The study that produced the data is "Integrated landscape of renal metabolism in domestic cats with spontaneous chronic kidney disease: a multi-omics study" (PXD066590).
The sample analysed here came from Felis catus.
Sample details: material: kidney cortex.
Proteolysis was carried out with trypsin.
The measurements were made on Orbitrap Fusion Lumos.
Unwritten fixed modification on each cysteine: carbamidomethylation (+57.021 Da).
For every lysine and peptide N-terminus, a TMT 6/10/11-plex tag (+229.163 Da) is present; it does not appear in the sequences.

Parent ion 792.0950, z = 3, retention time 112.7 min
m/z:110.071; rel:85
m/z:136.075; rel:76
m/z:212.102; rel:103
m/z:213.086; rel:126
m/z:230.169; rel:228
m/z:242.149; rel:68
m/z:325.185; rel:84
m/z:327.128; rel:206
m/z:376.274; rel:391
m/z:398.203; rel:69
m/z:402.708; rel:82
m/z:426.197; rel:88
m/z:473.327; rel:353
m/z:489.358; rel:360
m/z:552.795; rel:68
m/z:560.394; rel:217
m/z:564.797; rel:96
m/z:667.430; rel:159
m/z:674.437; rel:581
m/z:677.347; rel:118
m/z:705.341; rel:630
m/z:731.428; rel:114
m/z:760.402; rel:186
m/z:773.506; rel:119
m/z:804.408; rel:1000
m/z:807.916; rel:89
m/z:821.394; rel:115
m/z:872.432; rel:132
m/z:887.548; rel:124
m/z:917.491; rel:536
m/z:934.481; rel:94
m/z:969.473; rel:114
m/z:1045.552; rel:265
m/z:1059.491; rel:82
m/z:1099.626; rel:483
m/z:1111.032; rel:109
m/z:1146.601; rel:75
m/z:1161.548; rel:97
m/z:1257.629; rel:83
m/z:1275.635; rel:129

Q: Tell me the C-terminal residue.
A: Lysine, K.

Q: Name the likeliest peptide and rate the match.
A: VCSEVLQTEPDNVNALK [99%]

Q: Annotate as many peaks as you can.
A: y1+ (376.274), y2+ (489.358), y3+ (560.394), y4+ (674.437), y5+ (773.506), y6+ (887.548), y8+ (1099.626), b4+ (705.341), b5+ (804.408), b6+ (917.491), b7+ (1045.552), b8+ (1146.601), b9+ (1275.635), b9-H2O+ (1257.629), a4+ (677.347), int PD (213.086), int LQ (242.149), int PDN (327.128), int PDNV (426.197), cleaved tag (230.169)